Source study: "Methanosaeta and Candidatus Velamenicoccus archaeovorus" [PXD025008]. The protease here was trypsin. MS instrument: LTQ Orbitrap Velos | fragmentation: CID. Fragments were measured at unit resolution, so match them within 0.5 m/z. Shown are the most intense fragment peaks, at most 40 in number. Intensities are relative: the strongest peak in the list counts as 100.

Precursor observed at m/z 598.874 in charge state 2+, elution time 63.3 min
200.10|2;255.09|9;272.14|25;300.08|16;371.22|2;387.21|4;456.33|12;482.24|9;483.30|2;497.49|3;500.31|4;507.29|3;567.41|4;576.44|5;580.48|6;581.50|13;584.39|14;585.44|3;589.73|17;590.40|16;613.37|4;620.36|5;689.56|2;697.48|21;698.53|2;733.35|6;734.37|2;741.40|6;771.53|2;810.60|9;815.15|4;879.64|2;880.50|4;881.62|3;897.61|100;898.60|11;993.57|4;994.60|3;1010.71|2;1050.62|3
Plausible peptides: {"WISLIQPVLK": 0.99}
Calculated mass: 1195.7329 Da; Share of listed intensity explained: 77%; Bonds covered: 7 of 9; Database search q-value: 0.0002; Measured neutral mass: 1195.733 Da
Fragment assignments:
ion	m/z
y8	897.61
a2	272.14
y6	697.48
parent-H2O++	589.73
b2	300.08
y5	584.39
y4	456.33
y8 iso1	898.60
y7	810.60
b4-H2O	482.24
b6	741.40
b5	613.37
y8-NH3	880.50
y5-NH3	567.41
b3	387.21
y9-NH3	993.57
b4	500.31
b9	1050.62
y9-NH3 iso1	994.60
y8-NH3 iso1	881.62
y8-H2O	879.64
y6 iso1	698.53
y9	1010.71